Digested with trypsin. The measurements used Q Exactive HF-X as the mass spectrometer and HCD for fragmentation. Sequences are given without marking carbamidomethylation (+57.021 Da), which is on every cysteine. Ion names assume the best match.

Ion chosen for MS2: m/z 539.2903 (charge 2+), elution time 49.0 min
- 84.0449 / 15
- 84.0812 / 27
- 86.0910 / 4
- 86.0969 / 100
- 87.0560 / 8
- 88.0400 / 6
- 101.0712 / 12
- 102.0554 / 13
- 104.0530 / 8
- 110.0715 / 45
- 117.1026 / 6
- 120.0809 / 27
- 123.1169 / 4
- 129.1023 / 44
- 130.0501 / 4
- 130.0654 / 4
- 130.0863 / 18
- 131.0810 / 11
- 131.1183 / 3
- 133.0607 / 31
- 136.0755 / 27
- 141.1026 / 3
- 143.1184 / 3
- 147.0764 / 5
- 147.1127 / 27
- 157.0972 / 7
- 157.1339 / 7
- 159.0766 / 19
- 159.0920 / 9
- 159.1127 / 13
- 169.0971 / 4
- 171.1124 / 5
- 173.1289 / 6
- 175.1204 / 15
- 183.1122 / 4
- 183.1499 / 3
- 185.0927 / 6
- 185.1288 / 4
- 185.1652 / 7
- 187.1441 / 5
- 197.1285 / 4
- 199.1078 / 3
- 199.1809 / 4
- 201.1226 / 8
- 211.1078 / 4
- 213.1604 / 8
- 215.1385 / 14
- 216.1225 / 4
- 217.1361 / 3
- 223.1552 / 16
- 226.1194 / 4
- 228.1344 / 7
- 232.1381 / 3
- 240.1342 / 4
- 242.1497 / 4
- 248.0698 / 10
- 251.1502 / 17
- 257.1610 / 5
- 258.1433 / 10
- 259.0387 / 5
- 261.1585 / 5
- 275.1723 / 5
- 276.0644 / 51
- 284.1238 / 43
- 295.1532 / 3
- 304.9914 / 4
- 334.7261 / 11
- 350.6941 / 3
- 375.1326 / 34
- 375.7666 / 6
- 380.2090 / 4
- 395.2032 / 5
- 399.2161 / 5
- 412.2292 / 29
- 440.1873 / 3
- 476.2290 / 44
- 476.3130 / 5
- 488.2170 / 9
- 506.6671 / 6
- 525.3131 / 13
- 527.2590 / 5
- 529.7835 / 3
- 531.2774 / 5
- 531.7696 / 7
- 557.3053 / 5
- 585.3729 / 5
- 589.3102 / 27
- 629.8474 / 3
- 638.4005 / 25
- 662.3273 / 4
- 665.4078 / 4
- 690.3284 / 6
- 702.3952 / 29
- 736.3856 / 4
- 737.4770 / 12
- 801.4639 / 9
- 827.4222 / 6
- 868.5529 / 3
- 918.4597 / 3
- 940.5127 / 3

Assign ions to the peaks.
84.04  Imm-E-H2O
84.08  Imm-K-NH3
86.10  Imm-L/I
101.07  Imm-Q
102.06  Imm-E
110.07  Imm-H
120.08  Imm-F
129.10  y1-H2O
130.09  y1-NH3
136.08  Imm-Y
147.11  y1
223.16  a2
251.15  b2
257.16  y2-H2O
258.14  y2-NH3
275.17  y2
380.21  b3-H2O
527.26  b4
662.33  a5
690.33  b5
827.42  y6
940.51  y7

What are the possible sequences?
{"HLFEYIQK": 0.99}

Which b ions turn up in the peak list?
b2, b4 and b5.

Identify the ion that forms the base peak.
At m/z 86.0969: Imm-L/I, corresponding to the immonium ion of leucine or isoleucine.